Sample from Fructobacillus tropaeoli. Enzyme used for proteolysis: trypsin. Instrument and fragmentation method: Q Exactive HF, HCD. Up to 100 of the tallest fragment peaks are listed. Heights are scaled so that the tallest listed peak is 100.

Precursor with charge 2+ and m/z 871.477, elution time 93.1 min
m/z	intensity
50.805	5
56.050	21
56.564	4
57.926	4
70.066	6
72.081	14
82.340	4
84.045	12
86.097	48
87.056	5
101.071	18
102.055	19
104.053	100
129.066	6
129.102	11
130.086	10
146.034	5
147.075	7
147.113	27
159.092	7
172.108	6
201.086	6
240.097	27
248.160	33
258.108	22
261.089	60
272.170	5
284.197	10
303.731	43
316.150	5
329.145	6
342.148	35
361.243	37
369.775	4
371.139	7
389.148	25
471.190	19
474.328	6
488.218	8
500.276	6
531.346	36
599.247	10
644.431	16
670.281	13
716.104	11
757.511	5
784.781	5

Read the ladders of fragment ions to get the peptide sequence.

The uncharged mass of the precursor at m/z 871.477 (2+) is 1740.939 Da.

y series, read from the C-terminus, beginning at water plus a proton (19.018):
y1 147.113: +128.095 = K
y2 248.160: +101.047 = T
y3 361.243: +113.083 = L/I
y4 474.328: +113.085 = L/I
y5 531.346: +57.018 = G
y6 644.431: +113.085 = L/I
y7 757.511: +113.080 = L/I
Between the last y ion and the whole peptide (MH+): 984.44 = a stretch of undetermined residues

b ladder (N-terminus first), start = proton (1.007):
b? 342.148: +341.141 = a stretch of undetermined residues
b? 471.190: +129.042 = E
b? 599.247: +128.057 = Q
b? 670.281: +71.034 = A

The complement of y 757.511 lies 315.16 from b 670.281: a stretch of undetermined residues

What the steps support is [gap 341.141]EQA[gap 315.16]LLGLLTK; they leave the rest open. Mass does not tell L from I, so L stands for either.

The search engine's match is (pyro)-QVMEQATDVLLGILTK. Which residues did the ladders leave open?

341.141 = (pyro)-QVM (calculated 341.141)
315.16 = TDV (calculated 315.143)
The whole peptide comes to 1740.933 Da, against 1740.939 measured.

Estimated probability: 99%
Fragment annotation: 72.081 -> V immonium, 84.045 -> a1, 86.097 -> L/I immonium, 101.071 -> Q immonium, 102.055 -> E immonium, 104.053 -> M immonium, 129.102 -> y1-H2O, 130.086 -> y1-NH3, 147.113 -> y1, 240.097 -> EQ-H2O internal, 248.160 -> y2, 258.108 -> EQ internal, 261.089 -> ME internal, 284.197 -> LLG internal, 316.150 -> TDV internal, 329.145 -> EQA internal, 342.148 -> b3, 361.243 -> y3, 371.139 -> MEQ-H2O internal, 389.148 -> MEQ internal, 471.190 -> b4, 474.328 -> y4, 488.218 -> VMEQ internal, 531.346 -> y5, 599.247 -> b5, 644.431 -> y6, 670.281 -> b6, 757.511 -> y7